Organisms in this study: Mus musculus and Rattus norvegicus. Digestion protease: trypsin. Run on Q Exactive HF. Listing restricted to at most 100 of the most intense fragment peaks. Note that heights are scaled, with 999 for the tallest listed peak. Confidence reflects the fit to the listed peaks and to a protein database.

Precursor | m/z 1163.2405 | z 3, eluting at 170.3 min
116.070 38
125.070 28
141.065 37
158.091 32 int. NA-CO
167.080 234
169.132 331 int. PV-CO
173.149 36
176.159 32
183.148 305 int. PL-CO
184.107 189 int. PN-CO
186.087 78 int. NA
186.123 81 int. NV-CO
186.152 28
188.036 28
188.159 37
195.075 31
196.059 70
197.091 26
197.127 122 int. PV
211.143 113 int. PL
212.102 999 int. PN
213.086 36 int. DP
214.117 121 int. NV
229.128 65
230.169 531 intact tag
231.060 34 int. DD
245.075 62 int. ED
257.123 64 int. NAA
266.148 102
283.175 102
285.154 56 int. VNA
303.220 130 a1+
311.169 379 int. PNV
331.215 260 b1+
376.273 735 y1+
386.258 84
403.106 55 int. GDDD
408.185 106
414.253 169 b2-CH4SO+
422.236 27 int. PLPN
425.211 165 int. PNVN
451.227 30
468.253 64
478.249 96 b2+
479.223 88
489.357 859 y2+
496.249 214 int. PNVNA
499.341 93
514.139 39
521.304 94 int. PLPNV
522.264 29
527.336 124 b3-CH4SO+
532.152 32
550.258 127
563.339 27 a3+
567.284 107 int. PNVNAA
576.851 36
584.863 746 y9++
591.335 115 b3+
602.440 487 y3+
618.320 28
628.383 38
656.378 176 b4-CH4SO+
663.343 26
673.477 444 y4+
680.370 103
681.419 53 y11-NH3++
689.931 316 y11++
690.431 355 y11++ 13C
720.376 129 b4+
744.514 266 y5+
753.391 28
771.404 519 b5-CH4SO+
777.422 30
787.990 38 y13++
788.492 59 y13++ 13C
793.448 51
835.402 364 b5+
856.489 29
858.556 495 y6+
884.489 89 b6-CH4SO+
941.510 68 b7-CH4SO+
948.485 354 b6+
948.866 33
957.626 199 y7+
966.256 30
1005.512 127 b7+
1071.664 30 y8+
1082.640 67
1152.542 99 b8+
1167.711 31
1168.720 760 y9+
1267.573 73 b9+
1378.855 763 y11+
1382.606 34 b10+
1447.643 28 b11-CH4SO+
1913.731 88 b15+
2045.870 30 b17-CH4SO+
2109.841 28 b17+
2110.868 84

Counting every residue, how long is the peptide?
28 residues.

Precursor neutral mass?
That works out to 3486.700 Da: (m/z − 1.00728) × 3.

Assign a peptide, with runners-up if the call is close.
* (tmt)-TM(ox)LEDLGM(ox)DDEGDDDPVPLPNVNAAILK(tmt), very strong

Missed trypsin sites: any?
None were missed.

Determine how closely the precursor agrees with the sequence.
The theoretical value, m/z 1163.2457, yields a relative error of -4.4 ppm.